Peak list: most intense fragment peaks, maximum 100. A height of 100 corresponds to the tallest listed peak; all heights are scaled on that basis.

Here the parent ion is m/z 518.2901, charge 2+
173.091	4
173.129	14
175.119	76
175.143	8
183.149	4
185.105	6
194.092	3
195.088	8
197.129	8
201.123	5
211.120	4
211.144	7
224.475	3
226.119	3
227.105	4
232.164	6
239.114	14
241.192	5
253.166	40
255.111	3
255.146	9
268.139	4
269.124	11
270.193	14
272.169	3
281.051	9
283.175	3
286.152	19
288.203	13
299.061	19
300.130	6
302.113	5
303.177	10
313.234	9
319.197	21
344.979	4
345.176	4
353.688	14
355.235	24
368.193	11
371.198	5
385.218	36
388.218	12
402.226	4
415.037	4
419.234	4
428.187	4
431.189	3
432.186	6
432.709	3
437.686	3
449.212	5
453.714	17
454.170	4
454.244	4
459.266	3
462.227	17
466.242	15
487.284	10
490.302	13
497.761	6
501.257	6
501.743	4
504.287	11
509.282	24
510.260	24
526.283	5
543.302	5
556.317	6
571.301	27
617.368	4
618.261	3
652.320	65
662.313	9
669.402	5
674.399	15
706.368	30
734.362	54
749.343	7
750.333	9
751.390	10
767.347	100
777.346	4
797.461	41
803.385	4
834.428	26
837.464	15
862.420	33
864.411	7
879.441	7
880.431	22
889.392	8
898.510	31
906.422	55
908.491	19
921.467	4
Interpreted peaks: 175.119 y1, 797.461 y8, 898.510 y9, 509.282 p-18^2, 239.114 b2, 255.146 y2-17, 556.317 y5, 669.402 y6, 268.139 a3, 211.120 a2, 272.169 y2
Peptide call: HTGALGNLPR (confidence 0.98)
Calculated mass: 1034.5621 Da | Bonds covered: 6 of 9 | From protein: IQ domain-containing protein N (IQCN, A0A8U0S9D6) | Protein positions: 961-970 | Measured neutral mass: 1034.566 Da
Another precursor seems to contribute: IRDWYQR, charge 2, m/z 518.77; its peaks: 270.193 b2, 303.177 y2, 385.218 b3, 466.242 y3, 571.301 b4, 652.320 y4, 734.362 b5, 767.347 y5, 862.420 b6

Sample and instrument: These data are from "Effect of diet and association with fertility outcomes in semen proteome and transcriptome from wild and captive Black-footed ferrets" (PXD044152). The sample was sourced from Mustela nigripes. Sample details: material: semen (pooled by diet group); method: C18 nanoLC 60 min, Orbitrap Exploris 480, data-dependent acquisition. Peptides were generated by digestion with trypsin.